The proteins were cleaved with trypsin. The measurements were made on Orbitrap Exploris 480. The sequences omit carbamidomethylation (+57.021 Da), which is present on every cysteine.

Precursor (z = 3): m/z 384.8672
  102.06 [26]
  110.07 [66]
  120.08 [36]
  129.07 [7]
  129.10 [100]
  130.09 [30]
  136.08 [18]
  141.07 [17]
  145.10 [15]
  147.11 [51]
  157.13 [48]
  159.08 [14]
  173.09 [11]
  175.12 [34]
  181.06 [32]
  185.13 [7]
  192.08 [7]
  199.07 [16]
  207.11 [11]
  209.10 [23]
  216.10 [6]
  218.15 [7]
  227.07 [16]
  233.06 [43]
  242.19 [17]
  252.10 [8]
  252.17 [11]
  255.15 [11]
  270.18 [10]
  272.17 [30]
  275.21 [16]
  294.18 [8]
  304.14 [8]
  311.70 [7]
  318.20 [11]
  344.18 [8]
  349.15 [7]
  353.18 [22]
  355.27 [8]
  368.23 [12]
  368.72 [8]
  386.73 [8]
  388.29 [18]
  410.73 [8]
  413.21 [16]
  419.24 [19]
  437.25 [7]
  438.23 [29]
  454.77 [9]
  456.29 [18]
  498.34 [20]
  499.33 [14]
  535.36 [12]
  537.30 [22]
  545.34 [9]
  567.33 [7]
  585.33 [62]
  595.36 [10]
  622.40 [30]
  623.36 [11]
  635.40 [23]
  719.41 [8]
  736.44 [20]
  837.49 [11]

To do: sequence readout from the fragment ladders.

Precursor neutral mass is 1151.580 Da (m/z 384.8672, charge state 3+).

y ions in order from the C-terminus, measured from water plus a proton (19.018):
y1 147.11: +128.09 = K
y2 275.21: +128.10 = K
y3 388.29: +113.08 = L/I
y4 535.36: +147.07 = F
y5 622.40: +87.04 = S
y6 736.44: +114.04 = N
y7 837.49: +101.05 = T
Step from the last y ion to MH+: 315.10 = an unresolved gap

Partial sequence: <gap 315.10>TNSFLKK. Any L could be I.

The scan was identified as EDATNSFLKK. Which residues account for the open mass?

EDA weighs 315.107, for the gap of 315.10.
Whole peptide: calculated 1151.582 Da, measured 1151.580.

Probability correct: 99%
Fragment assignments:
102.06  a1
120.08  imm. F
129.10  y1-H2O
130.09  y1-NH3
147.11  y1
227.07  b2-H2O
275.21  y2
311.70  y5++
349.15  int NSF
368.72  y6++
388.29  y3
410.73  y7-NH3++
419.24  y7++
454.77  y8++
535.36  y4
622.40  y5
719.41  y6-NH3
736.44  y6
837.49  y7